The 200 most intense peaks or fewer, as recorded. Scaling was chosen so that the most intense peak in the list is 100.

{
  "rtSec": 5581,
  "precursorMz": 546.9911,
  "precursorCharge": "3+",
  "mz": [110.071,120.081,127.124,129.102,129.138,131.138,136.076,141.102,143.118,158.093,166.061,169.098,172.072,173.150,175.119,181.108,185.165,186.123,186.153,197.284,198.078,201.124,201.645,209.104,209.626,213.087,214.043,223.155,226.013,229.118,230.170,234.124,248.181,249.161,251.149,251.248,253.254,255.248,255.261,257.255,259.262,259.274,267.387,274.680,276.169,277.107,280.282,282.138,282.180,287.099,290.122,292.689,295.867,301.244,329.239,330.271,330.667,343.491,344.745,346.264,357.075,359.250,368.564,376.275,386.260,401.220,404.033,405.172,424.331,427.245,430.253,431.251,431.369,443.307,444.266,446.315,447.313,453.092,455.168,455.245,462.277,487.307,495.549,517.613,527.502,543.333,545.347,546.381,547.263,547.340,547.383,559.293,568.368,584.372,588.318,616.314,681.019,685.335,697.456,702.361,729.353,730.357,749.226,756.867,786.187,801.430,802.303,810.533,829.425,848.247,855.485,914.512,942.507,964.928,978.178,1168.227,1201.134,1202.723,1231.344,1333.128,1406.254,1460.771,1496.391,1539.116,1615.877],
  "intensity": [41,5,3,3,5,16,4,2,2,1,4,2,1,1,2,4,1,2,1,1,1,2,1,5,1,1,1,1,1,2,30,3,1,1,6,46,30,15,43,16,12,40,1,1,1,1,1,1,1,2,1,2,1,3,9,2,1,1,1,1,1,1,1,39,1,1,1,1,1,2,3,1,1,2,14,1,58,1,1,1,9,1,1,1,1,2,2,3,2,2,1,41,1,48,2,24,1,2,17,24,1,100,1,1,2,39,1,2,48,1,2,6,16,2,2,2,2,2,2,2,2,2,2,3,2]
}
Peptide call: [TMT6plex]-VDN[Deamidated]GNVIIHAK[TMT6plex]
ID confidence: high
Modified residues: a TMT 6/10/11-plex tag on the N-terminus, deamidation on N3 and a TMT 6/10/11-plex tag on K11
Monoisotopic mass: 1637.9507 Da
Precursor mass error: +0.5 ppm
Intensity explained: 64%
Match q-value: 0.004
Residues the ladder does not order: none
Peak annotations: 110.071 -> Imm-H | 127.124 -> reporter ion | 129.138 -> reporter ion | 131.138 -> reporter ion | 172.072 -> internal GN | 181.108 -> internal HA-CO | 209.104 -> internal HA | 223.155 -> internal IH-CO | 230.170 -> whole tag | 251.149 -> internal IH | 287.099 -> internal N[Deamidated]GN | 292.689 -> y3 2+ | 301.244 -> a1 | 329.239 -> b1 | 359.250 -> y1-NH3 | 376.275 -> y1 | 444.266 -> b2 | 447.313 -> y2 | 559.293 -> b3 | 584.372 -> y3 | 588.318 -> b9-NH3 2+ | 616.314 -> b4 | 697.456 -> y4 | 702.361 -> a5 | 730.357 -> b5 | 801.430 -> a6 | 810.533 -> y5 | 829.425 -> b6 | 914.512 -> a7 | 942.507 -> b7

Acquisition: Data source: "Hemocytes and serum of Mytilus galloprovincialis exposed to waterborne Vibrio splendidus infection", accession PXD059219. Sample origin: Mytilus galloprovincialis. Mediterranean mussels were challenged with waterborne Vibrio splendidus for 24 hours and hemolymph proteomes were compared with unchallenged controls. Hemocytes and serum were analysed separately, each as a TMT 10-plex of 5 control and 5 infected pools, fractionated into 8 high-pH fractions. Experimental condition: run type: fraction series; material: hemocytes; tmt mix: 5 control and 5 Vibrio splendidus infected pools; fraction: high pH fraction 4. Digested with trypsin. Instrument = LTQ Orbitrap Elite.